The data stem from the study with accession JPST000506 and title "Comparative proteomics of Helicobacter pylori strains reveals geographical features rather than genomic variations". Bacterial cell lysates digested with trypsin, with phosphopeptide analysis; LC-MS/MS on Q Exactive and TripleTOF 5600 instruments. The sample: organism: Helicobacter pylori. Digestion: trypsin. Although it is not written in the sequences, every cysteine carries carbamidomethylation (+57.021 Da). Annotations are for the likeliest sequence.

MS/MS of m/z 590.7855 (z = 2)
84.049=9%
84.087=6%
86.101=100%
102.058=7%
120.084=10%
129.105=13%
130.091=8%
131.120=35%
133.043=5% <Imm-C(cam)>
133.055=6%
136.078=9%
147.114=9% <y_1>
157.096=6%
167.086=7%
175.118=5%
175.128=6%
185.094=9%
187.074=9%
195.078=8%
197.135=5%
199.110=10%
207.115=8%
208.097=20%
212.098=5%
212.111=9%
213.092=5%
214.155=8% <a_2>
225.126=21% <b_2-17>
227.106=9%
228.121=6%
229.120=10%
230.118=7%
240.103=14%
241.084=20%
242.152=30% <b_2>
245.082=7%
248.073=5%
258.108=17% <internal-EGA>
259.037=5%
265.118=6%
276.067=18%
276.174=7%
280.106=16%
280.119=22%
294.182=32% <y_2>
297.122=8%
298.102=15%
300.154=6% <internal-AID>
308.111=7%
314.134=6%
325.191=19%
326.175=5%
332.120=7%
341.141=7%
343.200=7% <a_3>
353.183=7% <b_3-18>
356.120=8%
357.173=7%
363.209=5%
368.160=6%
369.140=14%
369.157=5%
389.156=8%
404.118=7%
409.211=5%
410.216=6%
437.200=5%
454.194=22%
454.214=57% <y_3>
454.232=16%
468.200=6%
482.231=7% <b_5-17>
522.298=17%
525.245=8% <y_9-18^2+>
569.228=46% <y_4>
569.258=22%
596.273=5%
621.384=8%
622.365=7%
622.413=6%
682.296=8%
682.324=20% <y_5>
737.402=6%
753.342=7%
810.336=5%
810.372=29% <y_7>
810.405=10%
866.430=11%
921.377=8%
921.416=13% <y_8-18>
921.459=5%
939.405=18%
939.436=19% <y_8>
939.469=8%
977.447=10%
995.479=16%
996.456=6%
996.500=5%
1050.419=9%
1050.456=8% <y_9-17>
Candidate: LQEGAIDCFK (prob. 99%)
Mods: only the fixed ones | Molecular formula: C51H81N13O17S | Monoisotopic mass: 1179.5594 Da | Explained intensity: 29% | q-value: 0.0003 | From protein: 6,7-dimethyl-8-ribityllumazine synthase (ribH, A0A6F8EW73) | Taxon: Helicobacter pylori | Neutral mass: 1179.556 Da